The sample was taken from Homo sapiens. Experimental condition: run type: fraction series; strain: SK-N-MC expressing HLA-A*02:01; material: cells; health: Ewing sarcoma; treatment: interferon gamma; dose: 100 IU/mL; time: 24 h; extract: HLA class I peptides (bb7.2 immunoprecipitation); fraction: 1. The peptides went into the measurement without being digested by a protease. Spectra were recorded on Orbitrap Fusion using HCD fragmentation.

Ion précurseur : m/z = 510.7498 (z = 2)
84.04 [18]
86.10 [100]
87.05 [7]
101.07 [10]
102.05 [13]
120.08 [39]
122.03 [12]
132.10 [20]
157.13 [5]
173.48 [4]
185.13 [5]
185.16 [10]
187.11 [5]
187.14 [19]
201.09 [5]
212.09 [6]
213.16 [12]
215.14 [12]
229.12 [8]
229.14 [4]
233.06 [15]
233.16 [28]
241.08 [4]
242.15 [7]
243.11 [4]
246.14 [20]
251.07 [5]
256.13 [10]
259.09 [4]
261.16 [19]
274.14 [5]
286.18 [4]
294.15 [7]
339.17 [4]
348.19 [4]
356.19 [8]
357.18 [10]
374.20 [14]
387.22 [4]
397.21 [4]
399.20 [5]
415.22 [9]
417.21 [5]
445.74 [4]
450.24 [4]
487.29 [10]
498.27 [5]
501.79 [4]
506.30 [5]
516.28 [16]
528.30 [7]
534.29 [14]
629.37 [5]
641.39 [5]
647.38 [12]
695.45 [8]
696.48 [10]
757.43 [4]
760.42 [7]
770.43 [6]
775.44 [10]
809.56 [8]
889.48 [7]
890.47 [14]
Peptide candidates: {"TIAEIIEEC": 0.99}
Mods: none
Monoisotopic mass: 1019.4845 Da
Mass error: +0.5 ppm
From protein: Importin subunit alpha-4 (KPNA3, O00505)
Protein positions: 448-456
Taxon: Homo sapiens
Neutral mass: 1019.485 Da
Peak assignments:
84.04 [18] <immonium E-H2O>
86.10 [100] <immonium L/I>
87.05 [7] <unknown>
101.07 [10] <unknown>
102.05 [13] <immonium E>
120.08 [39] <unknown>
122.03 [12] <y_1>
132.10 [20] <unknown>
157.13 [5] <unknown>
173.48 [4] <unknown>
185.13 [5] <unknown>
185.16 [10] <unknown>
187.11 [5] <unknown>
187.14 [19] <a_2>
201.09 [5] <unknown>
212.09 [6] <unknown>
213.16 [12] <unknown>
215.14 [12] <b_2>
229.12 [8] <unknown>
229.14 [4] <unknown>
233.06 [15] <y_2-H2O>
233.16 [28] <unknown>
241.08 [4] <unknown>
242.15 [7] <unknown>
243.11 [4] <unknown>
246.14 [20] <unknown>
251.07 [5] <y_2>
256.13 [10] <unknown>
259.09 [4] <unknown>
261.16 [19] <unknown>
274.14 [5] <unknown>
286.18 [4] <b_3>
294.15 [7] <unknown>
339.17 [4] <unknown>
348.19 [4] <unknown>
356.19 [8] <unknown>
357.18 [10] <unknown>
374.20 [14] <unknown>
387.22 [4] <a_4>
397.21 [4] <b_4-H2O>
399.20 [5] <unknown>
415.22 [9] <b_4>
417.21 [5] <unknown>
445.74 [4] <unknown>
450.24 [4] <unknown>
487.29 [10] <unknown>
498.27 [5] <unknown>
501.79 [4] <unknown>
506.30 [5] <unknown>
516.28 [16] <unknown>
528.30 [7] <b_5>
534.29 [14] <unknown>
629.37 [5] <unknown>
641.39 [5] <b_6>
647.38 [12] <unknown>
695.45 [8] <unknown>
696.48 [10] <unknown>
757.43 [4] <unknown>
760.42 [7] <unknown>
770.43 [6] <b_7>
775.44 [10] <unknown>
809.56 [8] <unknown>
889.48 [7] <unknown>
890.47 [14] <unknown>
Further peaks fit a co-eluting peptide: FLSSVIQNL (2+, m/z 510.79): 132.10 [y_1], 246.14 [y_2], 261.16 [b_2], 348.19 [b_3], 374.20 [y_3], 487.29 [y_4], 534.29 [b_5], 647.38 [b_6], 760.42 [y_7], 775.44 [b_7], 889.48 [b_8]